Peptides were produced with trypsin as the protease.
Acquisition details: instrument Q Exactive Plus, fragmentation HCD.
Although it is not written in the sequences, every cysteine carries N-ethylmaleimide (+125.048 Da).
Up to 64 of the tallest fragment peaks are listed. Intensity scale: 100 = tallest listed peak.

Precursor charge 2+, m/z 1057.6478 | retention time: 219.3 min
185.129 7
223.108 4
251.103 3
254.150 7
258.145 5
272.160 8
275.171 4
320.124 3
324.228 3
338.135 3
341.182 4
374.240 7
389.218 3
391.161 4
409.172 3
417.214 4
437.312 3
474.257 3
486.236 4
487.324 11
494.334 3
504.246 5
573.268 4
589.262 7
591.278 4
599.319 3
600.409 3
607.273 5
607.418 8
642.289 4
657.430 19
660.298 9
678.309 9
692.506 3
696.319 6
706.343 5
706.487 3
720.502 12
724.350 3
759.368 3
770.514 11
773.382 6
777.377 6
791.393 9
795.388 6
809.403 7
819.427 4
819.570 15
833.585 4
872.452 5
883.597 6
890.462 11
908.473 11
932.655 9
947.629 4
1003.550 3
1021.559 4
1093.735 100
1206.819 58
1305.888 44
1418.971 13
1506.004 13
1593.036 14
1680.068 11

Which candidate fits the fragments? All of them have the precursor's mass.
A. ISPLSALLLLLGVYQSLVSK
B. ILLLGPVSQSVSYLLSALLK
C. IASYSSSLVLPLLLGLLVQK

C.

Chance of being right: 0.99
What each peak is: 1093.735 -> y10; 1206.819 -> y11; 1305.888 -> y12; 657.430 -> y6; 1593.036 -> y15; 1506.004 -> y14; 1418.971 -> y13; 908.473 -> b9; 1680.068 -> y16; 487.324 -> y4; 890.462 -> b9-H2O; 770.514 -> y7; 791.393 -> b8-H2O; 678.309 -> b7-H2O; 272.160 -> b3; 607.418 -> int(PLLLGL); 254.150 -> b3-H2O; 185.129 -> b2; 374.240 -> y3; 809.403 -> b8; 696.319 -> b7; 883.597 -> y8; 504.246 -> b5-H2O; 258.145 -> y2-NH3; 417.214 -> b4-H2O; 275.171 -> y2; 591.278 -> b6-H2O; 1021.559 -> b10; 223.108 -> int(SY-CO); 1003.550 -> b10-H2O; 251.103 -> int(SY); 437.312 -> int(LPLL); 324.228 -> int(LPL); 494.334 -> int(PLLLG); 338.135 -> int(SYS); 600.409 -> y5; 320.124 -> int(SYS-H2O); 409.172 -> int(ASYS)